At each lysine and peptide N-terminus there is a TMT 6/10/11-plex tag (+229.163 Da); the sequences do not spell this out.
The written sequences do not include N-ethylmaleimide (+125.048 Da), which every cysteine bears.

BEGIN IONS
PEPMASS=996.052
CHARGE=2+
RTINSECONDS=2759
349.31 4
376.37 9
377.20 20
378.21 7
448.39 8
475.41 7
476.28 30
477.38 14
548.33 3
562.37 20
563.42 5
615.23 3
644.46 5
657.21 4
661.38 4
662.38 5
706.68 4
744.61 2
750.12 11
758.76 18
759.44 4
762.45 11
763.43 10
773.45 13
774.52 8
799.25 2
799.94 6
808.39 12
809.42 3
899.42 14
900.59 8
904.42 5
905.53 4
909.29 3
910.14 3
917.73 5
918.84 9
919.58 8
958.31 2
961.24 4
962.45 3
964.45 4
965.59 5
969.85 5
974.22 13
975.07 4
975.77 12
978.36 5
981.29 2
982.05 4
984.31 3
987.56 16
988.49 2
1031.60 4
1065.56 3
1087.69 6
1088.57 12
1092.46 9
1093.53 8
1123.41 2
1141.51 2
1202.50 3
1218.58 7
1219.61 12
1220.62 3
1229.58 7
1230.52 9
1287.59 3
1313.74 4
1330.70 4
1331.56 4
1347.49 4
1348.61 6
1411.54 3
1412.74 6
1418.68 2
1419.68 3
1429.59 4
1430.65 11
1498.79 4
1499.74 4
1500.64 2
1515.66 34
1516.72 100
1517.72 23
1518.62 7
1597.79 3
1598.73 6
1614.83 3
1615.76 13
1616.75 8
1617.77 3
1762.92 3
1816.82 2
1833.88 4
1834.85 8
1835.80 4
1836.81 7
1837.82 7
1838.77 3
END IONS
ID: FVPAEMGMHTVSVK (0.99)
Formula: C84[13C]8H149N19[15N]2O23S2
Calculated mass: 1990.0786 Da
Bonds covered: 11 of 13
From protein: Filamin-A (Flna, Q8BTM8)
Matched peaks:
b12	1516.72
y12	1515.66
b2	476.28
b12 isotope	1517.72
b1	377.20
y3	562.37
b12^2+ or y12^2+	758.76
y6	899.42
b13	1615.76
b5	773.45
b13^2+ or y13^2+	808.39
y5	762.45
b8	1092.46
y1	376.37
b5 isotope	774.52
a2	448.39
b13 isotope	1616.75
y6 isotope	900.59
y9	1218.58
b1 isotope	378.21
y2	475.41
b9	1229.58
y8	1087.69
y3 isotope	563.42
b6	904.42
a1	349.31
y4	661.38
b11	1429.59
y13	1614.83
y11 isotope	1419.68
y11	1418.68

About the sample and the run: Biological source: Mus musculus. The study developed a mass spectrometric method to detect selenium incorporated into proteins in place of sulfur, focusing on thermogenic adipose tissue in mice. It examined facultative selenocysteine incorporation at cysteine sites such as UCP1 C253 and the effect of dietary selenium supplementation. Proteins were digested with trypsin. MS2 spectra: CID, acquired on LTQ Orbitrap Velos. Fragments were measured at unit resolution, so match them within 0.5 m/z.